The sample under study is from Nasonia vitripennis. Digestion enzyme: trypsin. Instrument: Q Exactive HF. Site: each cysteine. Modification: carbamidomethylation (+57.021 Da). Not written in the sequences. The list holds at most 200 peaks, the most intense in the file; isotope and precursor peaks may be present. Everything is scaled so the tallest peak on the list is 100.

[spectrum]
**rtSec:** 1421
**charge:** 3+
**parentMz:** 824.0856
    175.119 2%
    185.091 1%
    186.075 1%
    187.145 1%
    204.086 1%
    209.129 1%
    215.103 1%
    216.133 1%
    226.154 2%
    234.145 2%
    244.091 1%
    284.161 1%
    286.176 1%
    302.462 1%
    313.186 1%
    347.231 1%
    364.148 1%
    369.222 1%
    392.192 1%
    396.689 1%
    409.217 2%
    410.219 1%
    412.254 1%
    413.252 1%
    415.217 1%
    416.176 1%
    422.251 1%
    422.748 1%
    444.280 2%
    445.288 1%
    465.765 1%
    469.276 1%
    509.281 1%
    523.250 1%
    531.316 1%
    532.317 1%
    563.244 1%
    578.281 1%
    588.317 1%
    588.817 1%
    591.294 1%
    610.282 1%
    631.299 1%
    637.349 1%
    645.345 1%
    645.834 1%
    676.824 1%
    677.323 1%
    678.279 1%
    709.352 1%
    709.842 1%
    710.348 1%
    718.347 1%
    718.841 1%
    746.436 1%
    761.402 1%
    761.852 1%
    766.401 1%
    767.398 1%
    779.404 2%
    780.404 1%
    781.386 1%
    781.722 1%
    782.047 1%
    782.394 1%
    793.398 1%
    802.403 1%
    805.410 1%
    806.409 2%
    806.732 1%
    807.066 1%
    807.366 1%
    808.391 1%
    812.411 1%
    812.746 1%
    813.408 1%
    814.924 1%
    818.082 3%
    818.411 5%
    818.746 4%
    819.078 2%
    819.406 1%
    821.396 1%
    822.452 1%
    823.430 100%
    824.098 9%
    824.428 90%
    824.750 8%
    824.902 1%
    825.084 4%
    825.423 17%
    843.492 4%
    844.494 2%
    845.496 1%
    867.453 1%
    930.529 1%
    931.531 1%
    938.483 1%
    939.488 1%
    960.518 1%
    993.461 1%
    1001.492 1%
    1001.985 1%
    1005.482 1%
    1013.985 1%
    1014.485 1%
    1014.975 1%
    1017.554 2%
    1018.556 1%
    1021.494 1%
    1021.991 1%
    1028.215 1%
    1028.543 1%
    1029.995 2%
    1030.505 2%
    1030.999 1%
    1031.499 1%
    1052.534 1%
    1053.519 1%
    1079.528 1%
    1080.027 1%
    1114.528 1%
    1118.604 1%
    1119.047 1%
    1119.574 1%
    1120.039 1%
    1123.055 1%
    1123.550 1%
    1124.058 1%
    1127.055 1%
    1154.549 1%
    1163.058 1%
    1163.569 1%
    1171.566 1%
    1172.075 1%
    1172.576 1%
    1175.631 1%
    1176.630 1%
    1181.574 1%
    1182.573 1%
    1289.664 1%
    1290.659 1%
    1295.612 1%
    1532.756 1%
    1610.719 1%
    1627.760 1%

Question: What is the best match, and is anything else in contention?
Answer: {"KPSVGPAETANENGTSSPSKSPLSK": "secure, 99%"}

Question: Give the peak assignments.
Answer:
185.091 → PS internal
209.129 → b2-NH3
216.133 → y2-H2O
226.154 → b2
234.145 → y2
244.091 → NE internal
284.161 → PSV internal
313.186 → b3
347.231 → y3
412.254 → b4
413.252 → y8-H2O 2+
416.176 → ETAN internal
422.251 → y8 2+
444.280 → y4
465.765 → y9 2+
469.276 → b5
509.281 → y10 2+
531.316 → y5
532.317 → y5 isotope
588.317 → y12 2+
588.817 → y12 2+ isotope
591.294 → b12 2+
645.345 → y13 2+
676.824 → b14 2+
677.323 → b14 2+ isotope
718.347 → b15-H2O 2+
746.436 → y7
761.852 → b16-H2O 2+
766.401 → b8
767.398 → b8 isotope
781.386 → y24 3+
781.722 → y24 3+ isotope
793.398 → y16-H2O 2+
802.403 → y16 2+
818.082 → prec-H2O 3+
818.411 → prec-NH3 3+
818.746 → prec-NH3 3+ isotope
819.078 → prec-NH3 3+ 2nd isotope
819.406 → prec-NH3 3+ 3rd isotope
843.492 → y8
844.494 → y8 isotope
845.496 → y8 2nd isotope
867.453 → b9
930.529 → y9
931.531 → y9 isotope
938.483 → b10
939.488 → b10 isotope
1001.492 → y20 2+
1001.985 → y20 2+ isotope
1005.482 → b21-NH3 2+
1013.985 → b21 2+
1014.485 → b21 2+ isotope
1017.554 → y10
1018.556 → y10 isotope
1021.494 → y21-NH3 2+
1021.991 → y21-NH3 2+ isotope
1029.995 → y21 2+
1030.505 → y21 2+ isotope
1030.999 → y21 2+ 2nd isotope
1031.499 → y21 2+ 3rd isotope
1052.534 → b11
1053.519 → b22-H2O 2+
1079.528 → y22 2+
1080.027 → y22 2+ isotope
1114.528 → y23-NH3 2+
1118.604 → y11
1119.047 → b23 2+
1123.055 → y23 2+
1123.550 → y23 2+ isotope
1124.058 → y23 2+ 2nd isotope
1163.058 → y24-NH3 2+
1163.569 → y24-NH3 2+ isotope
1171.566 → y24 2+
1172.075 → y24 2+ isotope
1172.576 → y24 2+ 2nd isotope
1175.631 → y12
1176.630 → y12 isotope
1181.574 → b12
1182.573 → b12 isotope
1289.664 → y13
1290.659 → y13 isotope
1295.612 → b13
1532.756 → y15
1610.719 → b17-NH3
1627.760 → b17